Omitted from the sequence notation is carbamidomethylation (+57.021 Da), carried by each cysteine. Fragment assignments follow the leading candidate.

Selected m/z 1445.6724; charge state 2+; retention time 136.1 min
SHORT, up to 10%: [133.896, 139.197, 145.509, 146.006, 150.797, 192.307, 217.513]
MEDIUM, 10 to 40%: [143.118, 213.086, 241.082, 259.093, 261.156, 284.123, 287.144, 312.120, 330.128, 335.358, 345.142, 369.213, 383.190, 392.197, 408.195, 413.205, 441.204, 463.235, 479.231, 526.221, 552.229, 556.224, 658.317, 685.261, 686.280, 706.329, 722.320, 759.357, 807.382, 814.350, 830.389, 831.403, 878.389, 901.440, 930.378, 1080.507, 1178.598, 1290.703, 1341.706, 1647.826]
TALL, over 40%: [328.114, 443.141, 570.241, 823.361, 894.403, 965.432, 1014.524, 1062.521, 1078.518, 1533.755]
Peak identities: y(2) (261.156); y(3) (408.195); y(4) (479.231); y(6) (722.320); y(7) (823.361); y(8) (894.403); y(9) (965.432); y(10) (1078.518); y(14) (1533.755); b(2) (259.093); b(3) (330.128); y(6)-64 (658.317); y(9)-64 (901.440); y(10)-64 (1014.524); y(13)-64 (1341.706); b(2)-18 (241.082); b(3)-18 (312.120); b(5)-18 (526.221); DPD internal (328.114); TNE internal (345.142); AVDP internal (383.190); DPDD internal (443.141); PDDIE internal (570.241)
Assignment: EEAVDPDDIEMLQDLVLAATNEAM[Oxidation]NK
Assignment confidence: very likely, 90%
Mods: oxidation on M24 | Molecular formula: C120H196N30O48S2 | Calculated mass: 2889.3260 Da | Intensity explained: 58% | Bonds covered: 11 of 25 | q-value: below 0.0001 | Residues whose order the peaks leave open: V4-L12, Q13-V16, N21-E22, N25-K26

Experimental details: The sample is from Staphylococcus aureus. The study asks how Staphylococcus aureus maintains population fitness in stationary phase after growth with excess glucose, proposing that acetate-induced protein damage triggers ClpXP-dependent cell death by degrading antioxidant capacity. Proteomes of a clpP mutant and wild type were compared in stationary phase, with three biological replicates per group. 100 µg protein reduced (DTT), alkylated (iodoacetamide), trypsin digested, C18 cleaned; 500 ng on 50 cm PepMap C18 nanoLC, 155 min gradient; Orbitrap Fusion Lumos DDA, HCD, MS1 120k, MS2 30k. The protease here was trypsin. Acquisition instrument: Orbitrap Fusion Lumos.